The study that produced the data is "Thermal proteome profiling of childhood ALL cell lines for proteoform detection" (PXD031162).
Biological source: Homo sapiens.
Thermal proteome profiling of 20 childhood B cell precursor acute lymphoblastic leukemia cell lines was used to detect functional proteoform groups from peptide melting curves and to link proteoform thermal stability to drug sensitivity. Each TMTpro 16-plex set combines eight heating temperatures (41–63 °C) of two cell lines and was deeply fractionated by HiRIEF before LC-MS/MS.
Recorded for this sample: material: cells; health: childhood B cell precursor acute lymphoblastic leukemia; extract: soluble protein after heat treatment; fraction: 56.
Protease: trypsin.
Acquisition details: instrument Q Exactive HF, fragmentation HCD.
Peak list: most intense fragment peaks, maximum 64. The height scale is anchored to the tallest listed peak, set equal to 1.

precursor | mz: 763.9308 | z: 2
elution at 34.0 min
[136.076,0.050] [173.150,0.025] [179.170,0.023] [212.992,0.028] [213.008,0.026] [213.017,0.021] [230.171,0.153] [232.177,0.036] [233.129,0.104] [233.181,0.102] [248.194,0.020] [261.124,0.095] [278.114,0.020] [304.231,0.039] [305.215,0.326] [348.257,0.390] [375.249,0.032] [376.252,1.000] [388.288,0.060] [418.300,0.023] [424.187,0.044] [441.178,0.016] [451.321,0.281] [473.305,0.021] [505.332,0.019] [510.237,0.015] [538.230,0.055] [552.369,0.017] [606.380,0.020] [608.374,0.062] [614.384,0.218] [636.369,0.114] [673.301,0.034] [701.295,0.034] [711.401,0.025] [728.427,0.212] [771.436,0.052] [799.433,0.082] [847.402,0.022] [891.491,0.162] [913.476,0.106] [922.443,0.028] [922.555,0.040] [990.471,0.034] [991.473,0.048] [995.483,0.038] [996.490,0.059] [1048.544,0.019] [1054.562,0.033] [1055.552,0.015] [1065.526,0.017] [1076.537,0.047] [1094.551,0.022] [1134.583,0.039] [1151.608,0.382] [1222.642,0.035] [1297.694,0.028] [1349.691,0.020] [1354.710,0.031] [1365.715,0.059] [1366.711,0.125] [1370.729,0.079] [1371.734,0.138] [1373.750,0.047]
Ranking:
1. [TMTpro]-APYYNYK[TMTpro] [99%]
Mods: a TMTpro tag on the N-terminus and a TMTpro tag on K7; Chemical formula: C61[13C]14H109N11[15N]4O18; Precursor mass error: +2.9 ppm; Bonds covered: 6 of 6; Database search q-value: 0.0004; Neutral mass: 1525.847 Da; Order not fixed by the main ion series: none
What each peak is: 136.08 (imm. Y), 233.13 (int. PY-CO), 261.12 (int. PY), 278.11 (int. YN), 305.22 (whole tag), 348.26 (a1), 376.25 (b1), 424.19 (int. PYY), 441.18 (int. YYN), 451.32 (y1), 473.31 (b2), 538.23 (int. PYYN), 608.37 (a3), 614.38 (y2), 636.37 (b3), 701.30 (int. PYYNY), 711.40 (y3-NH3), 728.43 (y3), 771.44 (a4), 799.43 (b4), 891.49 (y4), 913.48 (b5), 1048.54 (a6), 1054.56 (y5), 1076.54 (b6), 1134.58 (y6-NH3), 1151.61 (y6)